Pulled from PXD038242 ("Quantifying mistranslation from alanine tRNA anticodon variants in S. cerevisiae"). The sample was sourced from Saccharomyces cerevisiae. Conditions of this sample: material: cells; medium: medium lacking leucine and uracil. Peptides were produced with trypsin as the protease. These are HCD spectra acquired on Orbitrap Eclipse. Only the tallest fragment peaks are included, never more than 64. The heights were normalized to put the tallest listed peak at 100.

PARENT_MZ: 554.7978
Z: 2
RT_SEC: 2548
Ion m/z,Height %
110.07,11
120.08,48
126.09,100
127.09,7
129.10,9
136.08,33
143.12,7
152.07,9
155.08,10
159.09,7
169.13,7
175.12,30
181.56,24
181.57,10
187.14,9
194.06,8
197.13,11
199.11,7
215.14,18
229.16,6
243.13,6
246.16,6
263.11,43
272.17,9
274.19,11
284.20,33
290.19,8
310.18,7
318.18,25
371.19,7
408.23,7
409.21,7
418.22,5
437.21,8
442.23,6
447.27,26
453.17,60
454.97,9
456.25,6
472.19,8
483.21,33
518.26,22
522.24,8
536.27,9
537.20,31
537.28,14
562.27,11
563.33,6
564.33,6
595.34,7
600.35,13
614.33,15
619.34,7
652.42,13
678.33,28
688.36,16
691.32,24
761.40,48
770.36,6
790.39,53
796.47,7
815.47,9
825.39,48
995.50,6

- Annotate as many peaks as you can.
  {"175.12": "y1", "246.16": "y2", "522.24": "y4", "678.33": "y6", "825.39": "y7", "995.50": "y8", "284.20": "b2", "614.33": "y6-CH4SO", "761.40": "y7-CH4SO", "120.08": "immonium F", "126.09": "immonium K(ac)-NH3", "143.12": "immonium K(ac)"}

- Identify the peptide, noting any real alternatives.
  LK[Acetyl]FGVEM[Oxidation]AR, 99%

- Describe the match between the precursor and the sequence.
  Since the calculated m/z is 554.7946, the error works out to +5.8 ppm.

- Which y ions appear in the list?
  y1, y2, y4, y6, y7 and y8.

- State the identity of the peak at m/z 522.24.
  m/z 522.24: y4, the last 4 residues (EMAR), charge 1+.